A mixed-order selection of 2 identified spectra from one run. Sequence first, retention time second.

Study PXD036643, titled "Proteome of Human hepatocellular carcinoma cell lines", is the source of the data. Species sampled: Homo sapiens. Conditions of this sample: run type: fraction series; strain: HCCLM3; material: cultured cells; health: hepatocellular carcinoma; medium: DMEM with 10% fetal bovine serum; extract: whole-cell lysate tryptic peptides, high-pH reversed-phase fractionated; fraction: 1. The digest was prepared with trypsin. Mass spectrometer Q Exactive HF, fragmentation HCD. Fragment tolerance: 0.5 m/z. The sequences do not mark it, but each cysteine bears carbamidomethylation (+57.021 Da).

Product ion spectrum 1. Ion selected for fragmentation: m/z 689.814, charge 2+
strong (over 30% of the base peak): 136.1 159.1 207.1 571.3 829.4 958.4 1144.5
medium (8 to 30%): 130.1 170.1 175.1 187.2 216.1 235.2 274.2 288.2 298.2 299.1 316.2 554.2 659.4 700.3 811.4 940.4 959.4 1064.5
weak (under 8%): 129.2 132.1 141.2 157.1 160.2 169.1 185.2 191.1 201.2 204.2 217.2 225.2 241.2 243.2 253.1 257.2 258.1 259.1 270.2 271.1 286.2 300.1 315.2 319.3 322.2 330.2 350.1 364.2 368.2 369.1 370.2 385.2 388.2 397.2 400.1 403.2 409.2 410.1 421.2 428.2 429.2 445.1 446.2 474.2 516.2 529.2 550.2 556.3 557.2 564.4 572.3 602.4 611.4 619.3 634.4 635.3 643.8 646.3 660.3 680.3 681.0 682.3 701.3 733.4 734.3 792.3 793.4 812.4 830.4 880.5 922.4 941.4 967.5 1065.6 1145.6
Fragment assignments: 175.1 (y1 +R), 274.2 (y2 +V), 474.2 (y4 +AE), 571.3 (y5 +P), 700.3 (y6 +E), 829.4 (y7 +E), 958.4 (y8 +E), 1144.5 (y9 +W), 235.2 (b2 +AY), 421.2 (b3 +W), 550.2 (b4 +E), 157.1 (y1-H2O), 385.2 (y3-H2O), 554.2 (y5-NH3), 682.3 (y6-H2O), 811.4 (y7-H2O), 940.4 (y8-H2O), 207.1 (a2), 136.1 (immonium Y), 159.1 (immonium W), 572.3 (y5 iso1), 701.3 (y6 iso1), 830.4 (y7 iso1), 959.4 (y8 iso1), 1145.6 (y9 iso1)
Suggested sequence: AYWEEEPAEVR, secure
Elution time: 44.0 minutes

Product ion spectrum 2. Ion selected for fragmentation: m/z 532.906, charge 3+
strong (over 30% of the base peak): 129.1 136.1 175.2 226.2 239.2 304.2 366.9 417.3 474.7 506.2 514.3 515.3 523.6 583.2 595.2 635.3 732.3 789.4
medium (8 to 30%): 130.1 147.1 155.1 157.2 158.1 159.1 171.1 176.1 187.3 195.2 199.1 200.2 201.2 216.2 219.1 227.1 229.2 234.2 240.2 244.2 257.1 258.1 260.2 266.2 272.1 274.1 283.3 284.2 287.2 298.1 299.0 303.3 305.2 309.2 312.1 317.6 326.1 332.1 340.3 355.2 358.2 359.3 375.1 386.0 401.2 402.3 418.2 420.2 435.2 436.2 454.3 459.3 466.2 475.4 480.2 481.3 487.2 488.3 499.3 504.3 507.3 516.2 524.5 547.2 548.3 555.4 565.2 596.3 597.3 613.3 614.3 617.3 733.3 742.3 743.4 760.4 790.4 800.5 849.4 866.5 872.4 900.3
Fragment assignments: 175.2 (y1 +R), 304.2 (y2 +E), 435.2 (y3 +M), 506.2 (y4 +A), 635.3 (y5 +E), 732.3 (y6 +P), 366.9 (y6++), 789.4 (y7 +G), 459.3 (y8++ +Q), 239.2 (b2 +TH), 326.1 (b3 +S), 454.3 (b4 +Q), 583.2 (b5 +E), 157.2 (y1-H2O), 287.2 (y2-NH3), 617.3 (y5-H2O), 565.2 (b5-H2O), 507.3 (y4 iso1), 733.3 (y6 iso1), 790.4 (y7 iso1)
Suggested sequence: THSQEPQGPEAMER, secure
Elution time: 19.0 minutes